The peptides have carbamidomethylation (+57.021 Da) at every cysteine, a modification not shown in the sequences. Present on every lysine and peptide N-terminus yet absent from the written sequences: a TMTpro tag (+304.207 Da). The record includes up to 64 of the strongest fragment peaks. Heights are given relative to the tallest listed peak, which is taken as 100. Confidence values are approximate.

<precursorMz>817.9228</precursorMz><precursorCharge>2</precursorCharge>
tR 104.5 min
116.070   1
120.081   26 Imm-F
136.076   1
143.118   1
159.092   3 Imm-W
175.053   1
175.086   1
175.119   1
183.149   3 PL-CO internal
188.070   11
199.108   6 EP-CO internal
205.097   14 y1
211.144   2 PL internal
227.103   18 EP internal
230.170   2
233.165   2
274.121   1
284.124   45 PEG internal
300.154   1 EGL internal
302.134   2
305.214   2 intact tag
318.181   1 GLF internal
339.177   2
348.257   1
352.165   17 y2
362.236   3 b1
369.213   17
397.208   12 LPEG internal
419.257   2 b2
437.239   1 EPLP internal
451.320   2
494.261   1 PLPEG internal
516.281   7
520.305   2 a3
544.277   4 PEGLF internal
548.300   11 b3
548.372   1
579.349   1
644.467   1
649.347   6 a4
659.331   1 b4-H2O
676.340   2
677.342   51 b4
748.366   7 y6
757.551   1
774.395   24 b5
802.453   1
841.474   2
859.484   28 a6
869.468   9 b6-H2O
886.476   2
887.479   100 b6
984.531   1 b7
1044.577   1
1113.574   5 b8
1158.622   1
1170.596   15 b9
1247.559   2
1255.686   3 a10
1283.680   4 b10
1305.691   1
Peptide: GGEEPLPEGLFW
Estimated probability: 0.99
Modified residues: only the fixed ones
Calculated mass: 1633.8313 Da
Mass error: -0.1 ppm
Intensity explained: 85%
Cleavages seen: 11 of 11
Neutral mass: 1633.831 Da

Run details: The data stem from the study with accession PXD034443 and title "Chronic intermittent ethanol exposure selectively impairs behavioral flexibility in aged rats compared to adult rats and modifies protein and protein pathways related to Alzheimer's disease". The sample material stems from Rattus norvegicus. Conditions of this sample: material: hippocampus; time: young adult (8 weeks old at start); tmt mix: ethanol gavage and water gavage rats; fraction: 17. Digestion: trypsin. These spectra were measured on Q Exactive HF.